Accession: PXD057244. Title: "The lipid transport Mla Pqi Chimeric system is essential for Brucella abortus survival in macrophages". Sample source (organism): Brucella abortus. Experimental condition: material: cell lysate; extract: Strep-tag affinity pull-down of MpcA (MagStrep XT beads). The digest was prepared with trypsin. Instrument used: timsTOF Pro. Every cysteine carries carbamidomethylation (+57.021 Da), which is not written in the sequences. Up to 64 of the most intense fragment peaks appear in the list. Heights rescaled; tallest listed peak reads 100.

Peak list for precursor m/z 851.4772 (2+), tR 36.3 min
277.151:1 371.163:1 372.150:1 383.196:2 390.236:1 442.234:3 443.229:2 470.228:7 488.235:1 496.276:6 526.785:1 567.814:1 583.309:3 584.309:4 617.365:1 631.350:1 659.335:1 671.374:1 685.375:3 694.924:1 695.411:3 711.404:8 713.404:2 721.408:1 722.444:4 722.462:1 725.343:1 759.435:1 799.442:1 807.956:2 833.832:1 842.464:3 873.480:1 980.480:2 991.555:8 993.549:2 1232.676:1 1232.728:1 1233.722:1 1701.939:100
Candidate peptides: {"SPEGVLKPGDIIYVSK": "99%"}
PTMs: none
Calculated mass: 1700.9349 Da
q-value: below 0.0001
Protein: Penicillin-binding protein 1A (BruAb1_0926, Q57DJ4)
Position in protein: 410-425
Species: Brucella abortus
Observed mass: 1700.940 Da
Order not fixed by the main ion series: P8-D10, V14-K16
Peak labels: b4+ 371.163 | int PEGV 383.196 | a5+ 442.234 | b5+ 470.228 | y4+ 496.276 | b6+ 583.309 | b13++ 685.375 | y13++ 694.924 | b7+ 711.404 | y6+ 722.444 | y14++ 759.435 | y15-NH3++ 799.442 | y15++ 807.956 | precursor-H2O++ 842.464 | y9+ 991.555 | y11+ 1232.728 | y11+ M+1 1233.722 | precursor+ 1701.939